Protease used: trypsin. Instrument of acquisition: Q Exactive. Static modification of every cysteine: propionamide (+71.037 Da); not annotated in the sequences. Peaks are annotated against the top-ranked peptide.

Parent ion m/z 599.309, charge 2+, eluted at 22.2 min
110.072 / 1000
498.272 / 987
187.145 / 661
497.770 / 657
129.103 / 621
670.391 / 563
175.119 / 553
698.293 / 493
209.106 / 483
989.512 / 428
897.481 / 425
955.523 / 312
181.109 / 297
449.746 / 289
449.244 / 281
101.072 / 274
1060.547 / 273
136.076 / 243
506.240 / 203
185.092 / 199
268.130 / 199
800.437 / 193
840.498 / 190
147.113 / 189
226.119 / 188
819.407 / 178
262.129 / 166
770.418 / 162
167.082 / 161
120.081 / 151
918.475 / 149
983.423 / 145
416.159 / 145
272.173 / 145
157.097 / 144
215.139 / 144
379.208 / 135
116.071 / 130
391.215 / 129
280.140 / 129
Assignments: 175.119 y1, 506.240 y4, 819.407 y7, 918.475 y8, 989.512 y9, 1060.547 y10, 209.106 b2, 280.140 b3, 379.208 b4, 262.129 b3-H2O, 181.109 a2, 110.072 immonium H
Peptide candidates:
  HAAVVVDMAER	99%
PTMs: none; Elemental formula: C50H84N16O16S